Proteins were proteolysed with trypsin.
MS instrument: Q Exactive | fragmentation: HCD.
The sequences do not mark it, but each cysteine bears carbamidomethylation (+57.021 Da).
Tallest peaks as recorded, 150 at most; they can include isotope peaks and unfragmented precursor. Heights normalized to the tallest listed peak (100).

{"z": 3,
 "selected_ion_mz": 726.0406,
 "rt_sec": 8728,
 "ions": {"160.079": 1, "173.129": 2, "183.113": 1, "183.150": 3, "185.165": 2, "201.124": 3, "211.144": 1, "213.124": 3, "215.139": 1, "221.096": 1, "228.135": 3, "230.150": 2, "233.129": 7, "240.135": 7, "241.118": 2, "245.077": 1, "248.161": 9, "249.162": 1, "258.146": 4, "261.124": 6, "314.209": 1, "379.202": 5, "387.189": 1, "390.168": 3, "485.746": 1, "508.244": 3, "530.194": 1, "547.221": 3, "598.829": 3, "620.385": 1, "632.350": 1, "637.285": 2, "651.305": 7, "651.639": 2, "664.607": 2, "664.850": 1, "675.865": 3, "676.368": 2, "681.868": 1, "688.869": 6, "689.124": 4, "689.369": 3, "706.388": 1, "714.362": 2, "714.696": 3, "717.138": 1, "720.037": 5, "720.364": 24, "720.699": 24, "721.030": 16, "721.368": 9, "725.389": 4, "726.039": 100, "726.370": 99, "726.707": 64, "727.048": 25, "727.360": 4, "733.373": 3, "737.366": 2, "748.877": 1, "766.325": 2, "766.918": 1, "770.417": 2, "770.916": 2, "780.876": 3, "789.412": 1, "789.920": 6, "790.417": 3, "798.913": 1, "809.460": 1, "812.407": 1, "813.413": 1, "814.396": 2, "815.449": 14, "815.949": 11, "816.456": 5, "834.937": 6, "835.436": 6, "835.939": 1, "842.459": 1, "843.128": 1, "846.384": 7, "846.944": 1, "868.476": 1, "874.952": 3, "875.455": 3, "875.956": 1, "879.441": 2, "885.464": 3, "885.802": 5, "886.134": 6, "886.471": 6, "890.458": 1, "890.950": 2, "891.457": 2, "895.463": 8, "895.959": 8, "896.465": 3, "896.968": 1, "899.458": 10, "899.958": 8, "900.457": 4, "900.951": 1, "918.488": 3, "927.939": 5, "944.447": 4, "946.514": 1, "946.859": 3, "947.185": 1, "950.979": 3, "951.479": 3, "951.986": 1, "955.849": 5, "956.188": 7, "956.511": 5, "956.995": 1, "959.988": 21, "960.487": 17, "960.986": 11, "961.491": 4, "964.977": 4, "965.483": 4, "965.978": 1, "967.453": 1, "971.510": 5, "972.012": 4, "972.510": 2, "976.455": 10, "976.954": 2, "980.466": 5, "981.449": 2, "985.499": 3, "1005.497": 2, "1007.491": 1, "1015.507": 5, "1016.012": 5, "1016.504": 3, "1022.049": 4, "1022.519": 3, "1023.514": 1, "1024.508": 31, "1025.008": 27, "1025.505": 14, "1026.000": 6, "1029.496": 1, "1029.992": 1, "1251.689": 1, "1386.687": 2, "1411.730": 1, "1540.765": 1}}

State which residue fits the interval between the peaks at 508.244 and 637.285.
Gap 129.041: glutamate (E), residue mass 129.043.

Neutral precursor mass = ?
Result 2175.100 Da; calc: (m/z − 1.00728) × 3.

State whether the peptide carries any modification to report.
None.

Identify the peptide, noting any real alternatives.
KEECPAVRLITLEEEMTK, probability 99%

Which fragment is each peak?
mz,ion
248.161,y(2)
379.202,y(3)
508.244,y(4)
637.285,y(5)
766.325,y(6)
980.466,y(8)
681.868,y(11) 2+
766.918,y(13) 2+
815.449,y(14) 2+
895.463,y(15) 2+
959.988,y(16) 2+
1024.508,y(17) 2+
258.146,b(2)
387.189,b(3)
547.221,b(4)
485.746,b(8) 2+
598.829,b(10) 2+
770.417,b(13) 2+
834.937,b(14) 2+
899.458,b(15) 2+
964.977,b(16) 2+
1015.507,b(17) 2+
950.979,y(16)-H2O 2+
240.135,b(2)-H2O
241.118,b(2)-NH3
530.194,b(4)-NH3
890.458,b(15)-H2O 2+
890.950,b(15)-NH3 2+
230.150,a(2)
720.037,parent-H2O 3+
720.364,parent-NH3 3+
726.039,parent 3+
215.139,int. IT
249.162,y(2) M+1
720.699,parent-NH3 3+ M+1
721.030,parent-NH3 3+ M+2
721.368,parent-NH3 3+ M+3
726.370,parent 3+ M+1
726.707,parent 3+ M+2
727.048,parent 3+ M+3
770.916,b(13) 2+ M+1
815.949,y(14) 2+ M+1
816.456,y(14) 2+ M+2
835.436,b(14) 2+ M+1
835.939,b(14) 2+ M+2
891.457,b(15)-NH3 2+ M+1
895.959,y(15) 2+ M+1
896.465,y(15) 2+ M+2
896.968,y(15) 2+ M+3
899.958,b(15) 2+ M+1
900.457,b(15) 2+ M+2
900.951,b(15) 2+ M+3
951.479,y(16)-H2O 2+ M+1
951.986,y(16)-H2O 2+ M+2
960.487,y(16) 2+ M+1
960.986,y(16) 2+ M+2
961.491,y(16) 2+ M+3
965.483,b(16) 2+ M+1
965.978,b(16) 2+ M+2
1016.012,b(17) 2+ M+1
1025.008,y(17) 2+ M+1
1025.505,y(17) 2+ M+2
1026.000,y(17) 2+ M+3

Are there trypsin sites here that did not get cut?
Yes, 2; the enzyme did not cut after K1 and R8.

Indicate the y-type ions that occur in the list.
y2, y3, y4, y5, y6, y8, y11, y13, y14, y15, y16 and y17.